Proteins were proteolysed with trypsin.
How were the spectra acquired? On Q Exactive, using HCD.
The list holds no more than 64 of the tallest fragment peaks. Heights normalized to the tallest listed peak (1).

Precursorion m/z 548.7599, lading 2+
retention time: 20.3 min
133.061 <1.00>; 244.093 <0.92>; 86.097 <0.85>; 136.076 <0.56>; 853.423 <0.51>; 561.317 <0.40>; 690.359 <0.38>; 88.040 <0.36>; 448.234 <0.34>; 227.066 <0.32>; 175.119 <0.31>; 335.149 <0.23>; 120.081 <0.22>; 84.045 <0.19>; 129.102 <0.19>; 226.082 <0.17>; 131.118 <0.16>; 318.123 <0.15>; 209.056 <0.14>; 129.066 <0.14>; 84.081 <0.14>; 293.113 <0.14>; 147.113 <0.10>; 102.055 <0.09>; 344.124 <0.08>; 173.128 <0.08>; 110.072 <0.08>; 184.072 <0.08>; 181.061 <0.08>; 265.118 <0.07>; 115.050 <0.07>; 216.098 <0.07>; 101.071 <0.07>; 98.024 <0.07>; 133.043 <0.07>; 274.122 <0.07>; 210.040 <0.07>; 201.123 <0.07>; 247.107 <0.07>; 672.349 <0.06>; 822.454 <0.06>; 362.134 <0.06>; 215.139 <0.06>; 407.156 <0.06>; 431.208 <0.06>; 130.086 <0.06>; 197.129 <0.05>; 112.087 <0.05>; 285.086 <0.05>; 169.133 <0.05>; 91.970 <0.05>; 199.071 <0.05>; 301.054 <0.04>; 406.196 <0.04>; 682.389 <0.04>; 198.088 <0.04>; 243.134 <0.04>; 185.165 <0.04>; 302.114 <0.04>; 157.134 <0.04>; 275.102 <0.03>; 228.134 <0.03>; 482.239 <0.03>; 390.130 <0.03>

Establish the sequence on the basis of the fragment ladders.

In neutral form, the 2+ precursor at m/z 548.7599 has a mass of 1095.505 Da.

The y series is read from the C-terminus and starts from water plus a proton (19.018):
y1 175.119: +156.101 = R
y2 335.149: +160.030 = C(+57.02)
y3 448.234: +113.085 = L/I
y4 561.317: +113.083 = L/I
y5 690.359: +129.042 = E
y6 853.423: +163.064 = Y
Gap from the last y ion to MH+: 243.09 = a gap (could be D + Q, or E + N, or G + W, in either order)

b ladder (N-terminus first), start = proton (1.007):
b2 244.093: +243.086 = a gap (could be D + Q, or E + N, or G + W, in either order)
b3 407.156: +163.063 = Y

Partial sequence: (243.086 Da)YELLC[Carbamidomethyl]R. Mass does not tell L from I, so L stands for either.

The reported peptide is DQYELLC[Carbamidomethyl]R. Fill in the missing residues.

243.086 Da is DQ, whose residues add up to 243.086.
Total: 1095.502 Da calculated, 1095.505 Da from the precursor.

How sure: 99%
Interpreted peaks:
mz,ion
84.045,imm(E-H2O)
86.097,imm(L/I)
88.040,a1
101.071,imm(Q)
102.055,imm(E)
112.087,imm(R-NH3)
133.043,imm(C(cam))
136.076,imm(Y)
175.119,y1
215.139,int EL-CO
216.098,a2
226.082,b2-H2O
227.066,b2-NH3
243.134,int EL
244.093,b2
265.118,int YE-CO
274.122,int LC[Carbamidomethyl]
275.102,int YE-H2O
293.113,int YE
318.123,y2-NH3
335.149,y2
390.130,b3-NH3
406.196,int YEL
407.156,b3
431.208,y3-NH3
448.234,y3
482.239,y7-H2O^2+
561.317,y4
672.349,y5-H2O
690.359,y5
853.423,y6